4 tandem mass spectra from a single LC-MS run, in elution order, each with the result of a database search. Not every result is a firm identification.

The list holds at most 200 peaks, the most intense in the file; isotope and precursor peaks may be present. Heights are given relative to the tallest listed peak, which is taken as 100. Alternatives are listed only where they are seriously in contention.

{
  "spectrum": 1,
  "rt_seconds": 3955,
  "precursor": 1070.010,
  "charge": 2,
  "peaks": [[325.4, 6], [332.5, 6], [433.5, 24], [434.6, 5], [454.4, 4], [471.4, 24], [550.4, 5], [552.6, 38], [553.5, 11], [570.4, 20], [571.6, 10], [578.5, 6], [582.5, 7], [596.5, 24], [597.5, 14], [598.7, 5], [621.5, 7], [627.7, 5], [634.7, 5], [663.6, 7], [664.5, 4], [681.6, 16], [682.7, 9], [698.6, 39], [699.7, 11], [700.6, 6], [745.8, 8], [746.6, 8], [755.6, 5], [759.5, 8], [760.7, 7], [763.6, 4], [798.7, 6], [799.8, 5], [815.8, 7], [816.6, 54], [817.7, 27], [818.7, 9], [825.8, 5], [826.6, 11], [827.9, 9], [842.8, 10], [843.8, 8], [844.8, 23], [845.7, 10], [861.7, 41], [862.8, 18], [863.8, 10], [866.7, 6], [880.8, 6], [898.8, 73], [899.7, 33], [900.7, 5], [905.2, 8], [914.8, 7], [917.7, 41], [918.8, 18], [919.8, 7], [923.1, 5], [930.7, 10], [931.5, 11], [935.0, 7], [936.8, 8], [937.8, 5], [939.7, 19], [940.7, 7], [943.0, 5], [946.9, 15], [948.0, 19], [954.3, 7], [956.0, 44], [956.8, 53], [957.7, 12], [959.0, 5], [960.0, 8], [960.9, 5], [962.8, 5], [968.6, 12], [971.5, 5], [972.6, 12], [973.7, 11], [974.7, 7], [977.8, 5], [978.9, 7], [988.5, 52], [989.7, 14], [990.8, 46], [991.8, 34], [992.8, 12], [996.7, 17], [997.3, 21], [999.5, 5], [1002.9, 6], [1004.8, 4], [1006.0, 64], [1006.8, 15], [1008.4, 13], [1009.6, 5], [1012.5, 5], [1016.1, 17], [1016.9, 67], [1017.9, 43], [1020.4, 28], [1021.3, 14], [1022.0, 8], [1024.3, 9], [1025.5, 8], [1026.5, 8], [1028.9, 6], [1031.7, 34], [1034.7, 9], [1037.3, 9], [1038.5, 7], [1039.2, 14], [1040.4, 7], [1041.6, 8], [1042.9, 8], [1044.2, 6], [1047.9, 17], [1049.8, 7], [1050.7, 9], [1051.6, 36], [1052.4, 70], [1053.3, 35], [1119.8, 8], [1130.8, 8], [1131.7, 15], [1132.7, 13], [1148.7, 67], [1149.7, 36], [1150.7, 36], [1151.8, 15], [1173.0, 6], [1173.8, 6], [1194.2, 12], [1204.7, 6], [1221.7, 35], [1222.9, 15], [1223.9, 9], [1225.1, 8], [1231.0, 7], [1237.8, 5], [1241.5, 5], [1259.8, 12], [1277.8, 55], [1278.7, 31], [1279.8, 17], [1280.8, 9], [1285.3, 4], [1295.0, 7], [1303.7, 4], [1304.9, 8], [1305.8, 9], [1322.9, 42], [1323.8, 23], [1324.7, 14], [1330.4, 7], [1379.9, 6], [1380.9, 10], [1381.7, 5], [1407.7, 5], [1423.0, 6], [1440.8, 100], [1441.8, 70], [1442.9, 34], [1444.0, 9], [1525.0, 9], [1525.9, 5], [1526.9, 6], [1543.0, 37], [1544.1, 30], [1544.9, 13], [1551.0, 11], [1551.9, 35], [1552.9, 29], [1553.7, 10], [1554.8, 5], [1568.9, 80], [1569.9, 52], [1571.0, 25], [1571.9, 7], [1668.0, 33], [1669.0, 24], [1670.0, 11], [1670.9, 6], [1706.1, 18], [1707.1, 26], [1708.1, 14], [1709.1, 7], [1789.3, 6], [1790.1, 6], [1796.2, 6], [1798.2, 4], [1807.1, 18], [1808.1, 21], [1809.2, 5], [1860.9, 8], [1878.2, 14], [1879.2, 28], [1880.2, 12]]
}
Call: VKDKVQYEC(+57.02)ATGYYTAGGK with an M+1 precursor [0.45]; or VKDKVQ(+0.98)YEC(+57.02)ATGYYTAGGK [0.40]
Matched peaks (first sequence): 325.4 (b3-H2O), 332.5 (y4), 433.5 (y5), 434.6 (y5 M+1), 454.4 (b4-NH3), 471.4 (b4), 552.6 (b5-H2O), 570.4 (b5), 578.5 (y6-H2O), 596.5 (y6), 681.6 (b6-NH3), 682.7 (b6-NH3 M+1), 698.6 (b6), 699.7 (b6 M+1), 759.5 (y7), 816.6 (y8), 817.7 (y8 M+1), 861.7 (b7), 862.8 (b7 M+1), 898.8 (y16++), 917.7 (y9), 918.8 (y9 M+1), 956.0 (y17++), 962.8 (a8), 972.6 (b8-H2O), 988.5 (y10), 989.7 (y10 M+1), 990.8 (b8), 991.8 (b8 M+1), 1020.4 (y18++), 1148.7 (y11), 1149.7 (y11 M+1), 1150.7 (b9), 1151.8 (b9 M+1), 1204.7 (b10-NH3), 1221.7 (b10), 1222.9 (b10 M+1), 1277.8 (y12), 1278.7 (y12 M+1), 1305.8 (b11-NH3), 1322.9 (b11), 1323.8 (b11 M+1), 1379.9 (b12), 1440.8 (y13), 1441.8 (y13 M+1), 1543.0 (b13), 1544.1 (b13 M+1), 1568.9 (y14), 1569.9 (y14 M+1), 1668.0 (y15), 1669.0 (y15 M+1), 1706.1 (b14), 1807.1 (b15), 1808.1 (b15 M+1), 1878.2 (b16)

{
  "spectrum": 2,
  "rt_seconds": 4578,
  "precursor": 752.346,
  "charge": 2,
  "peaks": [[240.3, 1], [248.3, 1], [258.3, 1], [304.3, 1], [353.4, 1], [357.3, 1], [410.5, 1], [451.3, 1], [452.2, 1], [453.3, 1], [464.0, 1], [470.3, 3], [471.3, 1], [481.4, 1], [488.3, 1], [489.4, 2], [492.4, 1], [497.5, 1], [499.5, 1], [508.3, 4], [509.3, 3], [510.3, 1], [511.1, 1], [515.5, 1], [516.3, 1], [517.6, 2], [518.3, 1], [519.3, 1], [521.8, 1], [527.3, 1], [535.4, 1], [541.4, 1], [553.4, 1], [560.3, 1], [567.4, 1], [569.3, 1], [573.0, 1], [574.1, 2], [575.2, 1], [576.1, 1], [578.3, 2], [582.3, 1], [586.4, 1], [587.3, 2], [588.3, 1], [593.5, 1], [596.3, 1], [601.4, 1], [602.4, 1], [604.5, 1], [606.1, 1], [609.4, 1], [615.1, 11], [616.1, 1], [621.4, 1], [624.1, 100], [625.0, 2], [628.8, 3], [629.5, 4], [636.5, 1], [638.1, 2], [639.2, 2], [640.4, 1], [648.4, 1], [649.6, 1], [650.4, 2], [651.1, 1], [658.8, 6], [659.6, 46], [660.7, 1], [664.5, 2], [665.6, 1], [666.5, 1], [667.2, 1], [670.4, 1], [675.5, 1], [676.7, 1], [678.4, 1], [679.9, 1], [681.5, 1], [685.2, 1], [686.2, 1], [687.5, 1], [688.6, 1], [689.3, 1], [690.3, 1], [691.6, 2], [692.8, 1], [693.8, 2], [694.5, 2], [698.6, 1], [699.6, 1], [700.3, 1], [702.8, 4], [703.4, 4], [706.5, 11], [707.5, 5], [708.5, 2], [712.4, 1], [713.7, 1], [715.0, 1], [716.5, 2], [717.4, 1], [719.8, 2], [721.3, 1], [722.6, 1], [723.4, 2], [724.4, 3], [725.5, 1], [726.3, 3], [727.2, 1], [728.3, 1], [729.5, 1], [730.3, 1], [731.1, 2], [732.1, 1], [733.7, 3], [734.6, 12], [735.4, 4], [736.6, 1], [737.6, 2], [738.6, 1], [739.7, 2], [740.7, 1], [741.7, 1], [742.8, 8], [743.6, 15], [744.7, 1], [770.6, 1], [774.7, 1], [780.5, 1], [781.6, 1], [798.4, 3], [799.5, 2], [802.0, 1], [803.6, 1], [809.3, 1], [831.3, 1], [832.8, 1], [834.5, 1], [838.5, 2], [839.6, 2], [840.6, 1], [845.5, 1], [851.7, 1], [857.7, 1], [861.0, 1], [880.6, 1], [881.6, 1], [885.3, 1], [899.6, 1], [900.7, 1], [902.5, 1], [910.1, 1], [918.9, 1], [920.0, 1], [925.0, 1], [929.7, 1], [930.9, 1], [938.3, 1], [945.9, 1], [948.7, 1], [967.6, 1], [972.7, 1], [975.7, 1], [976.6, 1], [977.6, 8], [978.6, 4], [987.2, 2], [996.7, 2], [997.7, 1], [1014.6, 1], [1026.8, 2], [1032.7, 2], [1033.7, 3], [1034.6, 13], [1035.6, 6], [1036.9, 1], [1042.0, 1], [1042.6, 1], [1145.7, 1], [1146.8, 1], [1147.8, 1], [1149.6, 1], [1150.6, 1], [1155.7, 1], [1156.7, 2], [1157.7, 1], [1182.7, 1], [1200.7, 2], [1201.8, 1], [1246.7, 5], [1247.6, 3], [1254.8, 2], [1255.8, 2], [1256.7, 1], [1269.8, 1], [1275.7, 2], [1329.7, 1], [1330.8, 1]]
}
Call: VSAPDGPC(+71.04)PTGFER [0.45]
Matched peaks: 470.3 (b5), 471.3 (b5 M+1), 508.3 (y4), 615.1 (y11-H2O++), 624.1 (y11++), 659.6 (y12++), 706.5 (y6), 707.5 (y6 M+1), 743.6 (parent-H2O++), 798.4 (b8), 977.6 (y8), 1034.6 (y9), 1246.7 (y11), 1247.6 (y11 M+1)

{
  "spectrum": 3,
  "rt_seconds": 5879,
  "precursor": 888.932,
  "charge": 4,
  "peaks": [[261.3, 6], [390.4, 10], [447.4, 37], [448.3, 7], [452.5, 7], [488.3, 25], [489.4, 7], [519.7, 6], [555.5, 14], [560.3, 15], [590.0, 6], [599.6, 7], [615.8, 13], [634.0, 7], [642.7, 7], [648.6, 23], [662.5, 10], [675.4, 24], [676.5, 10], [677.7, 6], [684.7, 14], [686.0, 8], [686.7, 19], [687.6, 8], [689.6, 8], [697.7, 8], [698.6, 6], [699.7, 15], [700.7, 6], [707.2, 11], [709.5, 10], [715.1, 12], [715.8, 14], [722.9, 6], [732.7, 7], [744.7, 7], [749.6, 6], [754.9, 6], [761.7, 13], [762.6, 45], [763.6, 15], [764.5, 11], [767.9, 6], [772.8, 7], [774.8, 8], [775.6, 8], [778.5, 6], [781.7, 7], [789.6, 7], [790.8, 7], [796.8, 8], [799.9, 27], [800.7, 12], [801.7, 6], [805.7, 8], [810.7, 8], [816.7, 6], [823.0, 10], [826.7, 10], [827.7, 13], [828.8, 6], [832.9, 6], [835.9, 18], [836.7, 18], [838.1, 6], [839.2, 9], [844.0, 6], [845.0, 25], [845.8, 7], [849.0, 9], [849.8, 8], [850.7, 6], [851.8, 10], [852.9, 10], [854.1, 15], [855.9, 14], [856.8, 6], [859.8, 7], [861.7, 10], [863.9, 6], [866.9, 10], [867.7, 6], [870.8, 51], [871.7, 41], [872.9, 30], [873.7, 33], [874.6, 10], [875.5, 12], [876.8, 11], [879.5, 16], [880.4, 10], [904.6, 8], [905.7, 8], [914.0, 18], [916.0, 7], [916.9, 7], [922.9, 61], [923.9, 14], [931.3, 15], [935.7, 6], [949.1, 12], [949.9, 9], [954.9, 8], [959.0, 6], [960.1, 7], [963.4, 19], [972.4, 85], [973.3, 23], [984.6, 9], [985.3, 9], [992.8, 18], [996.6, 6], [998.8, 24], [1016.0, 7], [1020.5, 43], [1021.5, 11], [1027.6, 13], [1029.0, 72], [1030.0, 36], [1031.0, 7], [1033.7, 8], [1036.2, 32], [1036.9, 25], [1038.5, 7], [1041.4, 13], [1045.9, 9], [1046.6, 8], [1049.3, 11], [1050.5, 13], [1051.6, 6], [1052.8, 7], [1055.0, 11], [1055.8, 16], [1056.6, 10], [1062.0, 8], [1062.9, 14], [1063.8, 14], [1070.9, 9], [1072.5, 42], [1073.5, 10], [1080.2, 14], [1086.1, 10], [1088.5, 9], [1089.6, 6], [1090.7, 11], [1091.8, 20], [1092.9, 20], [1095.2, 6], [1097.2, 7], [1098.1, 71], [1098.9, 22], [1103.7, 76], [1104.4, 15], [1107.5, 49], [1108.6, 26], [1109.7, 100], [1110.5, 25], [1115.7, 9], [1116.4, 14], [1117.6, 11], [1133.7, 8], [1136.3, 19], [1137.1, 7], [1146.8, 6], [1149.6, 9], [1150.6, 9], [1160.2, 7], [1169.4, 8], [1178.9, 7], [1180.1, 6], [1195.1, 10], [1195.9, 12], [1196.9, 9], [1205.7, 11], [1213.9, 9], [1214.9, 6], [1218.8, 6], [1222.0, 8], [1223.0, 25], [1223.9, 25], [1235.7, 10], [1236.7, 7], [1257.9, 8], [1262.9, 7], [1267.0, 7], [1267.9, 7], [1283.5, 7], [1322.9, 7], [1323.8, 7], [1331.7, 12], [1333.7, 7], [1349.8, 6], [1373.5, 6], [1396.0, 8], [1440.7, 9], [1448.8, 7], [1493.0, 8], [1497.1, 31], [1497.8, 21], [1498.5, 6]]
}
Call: LIAASSRPN(+0.98)QASSEGQFVVLSSSQSEESDLGEGGK [0.40]; or LIAASSRPNQASSEGQ(+0.98)FVVLSSSQSEESDLGEGGK [0.35]; or LIAASSRPNQ(+0.98)ASSEGQFVVLSSSQSEESDLGEGGK [0.15]
Matched peaks (first sequence): 261.3 (y3), 390.4 (y4), 447.4 (y5), 448.3 (y5 M+1), 560.3 (y6), 675.4 (y7), 676.5 (y7 M+1), 762.6 (y8), 763.6 (y8 M+1), 778.5 (b8-H2O), 873.7 (b17++), 904.6 (y18++), 922.9 (b18++), 972.4 (b19++), 1020.5 (y10), 1021.5 (y10 M+1), 1029.0 (b20++), 1070.9 (y21++), 1072.5 (b21++), 1107.5 (y11), 1108.6 (y11 M+1), 1109.7 (y33+++), 1116.4 (b22++), 1223.9 (b24++), 1235.7 (y12), 1236.7 (y12 M+1), 1257.9 (y25++), 1331.7 (b26++)

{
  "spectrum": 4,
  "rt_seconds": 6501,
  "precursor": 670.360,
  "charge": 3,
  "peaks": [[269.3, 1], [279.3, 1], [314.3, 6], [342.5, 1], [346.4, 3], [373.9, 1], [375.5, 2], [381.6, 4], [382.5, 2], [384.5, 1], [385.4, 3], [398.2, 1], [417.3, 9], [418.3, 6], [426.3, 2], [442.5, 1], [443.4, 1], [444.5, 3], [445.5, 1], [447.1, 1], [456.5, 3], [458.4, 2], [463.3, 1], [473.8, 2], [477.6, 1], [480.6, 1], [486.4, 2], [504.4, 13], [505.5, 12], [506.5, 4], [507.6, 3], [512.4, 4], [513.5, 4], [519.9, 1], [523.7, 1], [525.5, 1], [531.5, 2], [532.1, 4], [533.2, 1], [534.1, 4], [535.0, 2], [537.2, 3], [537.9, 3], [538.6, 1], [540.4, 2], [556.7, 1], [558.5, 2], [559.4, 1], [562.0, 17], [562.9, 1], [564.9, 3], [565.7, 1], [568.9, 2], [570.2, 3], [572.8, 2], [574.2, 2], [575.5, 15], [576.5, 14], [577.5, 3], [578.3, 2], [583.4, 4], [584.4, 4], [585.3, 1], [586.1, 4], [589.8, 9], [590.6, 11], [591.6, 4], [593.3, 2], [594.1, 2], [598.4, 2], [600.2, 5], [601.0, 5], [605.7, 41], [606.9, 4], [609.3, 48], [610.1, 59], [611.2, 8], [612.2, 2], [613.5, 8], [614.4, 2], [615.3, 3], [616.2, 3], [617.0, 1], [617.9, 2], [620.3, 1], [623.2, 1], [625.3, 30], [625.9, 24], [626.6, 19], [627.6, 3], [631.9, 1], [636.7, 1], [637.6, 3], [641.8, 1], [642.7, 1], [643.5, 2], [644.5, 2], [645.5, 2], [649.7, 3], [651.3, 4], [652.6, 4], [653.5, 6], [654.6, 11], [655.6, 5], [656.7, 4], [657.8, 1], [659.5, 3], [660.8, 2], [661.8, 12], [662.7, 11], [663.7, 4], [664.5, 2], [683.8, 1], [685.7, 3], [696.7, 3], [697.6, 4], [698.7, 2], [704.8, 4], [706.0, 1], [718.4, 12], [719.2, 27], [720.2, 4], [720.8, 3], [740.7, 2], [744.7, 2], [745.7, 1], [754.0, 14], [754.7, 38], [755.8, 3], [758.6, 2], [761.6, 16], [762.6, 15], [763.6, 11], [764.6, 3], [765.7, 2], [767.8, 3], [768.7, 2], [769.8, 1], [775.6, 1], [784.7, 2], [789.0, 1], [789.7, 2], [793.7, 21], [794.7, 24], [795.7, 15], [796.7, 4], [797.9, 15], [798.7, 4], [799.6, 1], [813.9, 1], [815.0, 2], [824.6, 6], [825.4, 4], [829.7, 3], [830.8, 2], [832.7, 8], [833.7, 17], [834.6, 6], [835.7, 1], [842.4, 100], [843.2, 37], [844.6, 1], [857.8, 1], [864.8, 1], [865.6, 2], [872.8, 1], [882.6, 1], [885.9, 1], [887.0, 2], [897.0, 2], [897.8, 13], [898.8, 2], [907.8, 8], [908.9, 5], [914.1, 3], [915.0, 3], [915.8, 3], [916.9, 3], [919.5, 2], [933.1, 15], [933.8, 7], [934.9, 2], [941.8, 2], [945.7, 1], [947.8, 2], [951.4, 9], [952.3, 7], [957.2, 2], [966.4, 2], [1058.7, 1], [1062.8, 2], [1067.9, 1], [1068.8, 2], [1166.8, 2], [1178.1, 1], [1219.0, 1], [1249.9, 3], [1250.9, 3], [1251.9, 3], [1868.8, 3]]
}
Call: LAVTTHGLPC(+71.04)LAWASAQAK [0.55]
Matched peaks: 346.4 (y3), 385.4 (b4), 417.3 (y4), 504.4 (y5), 575.5 (y6), 589.8 (b11++), 605.7 (b6-H2O), 606.9 (b6-H2O M+1), 609.3 (y11++ or y17+++), 625.3 (b12++), 761.6 (y7), 793.7 (b8)

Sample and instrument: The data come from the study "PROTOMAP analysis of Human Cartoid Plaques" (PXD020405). The biological material was derived from Homo sapiens. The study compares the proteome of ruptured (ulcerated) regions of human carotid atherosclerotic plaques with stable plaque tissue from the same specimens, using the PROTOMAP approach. The sample: material: carotid atherosclerotic plaque tissue; clinical group: carotid atherosclerosis; method: SDS-PAGE in-gel tryptic digest, label-free LC-MS/MS; fraction: gel band 6. The protease here was trypsin. MS/MS fragmentation: CID. The fragment scans are low resolution (about ±0.5 m/z).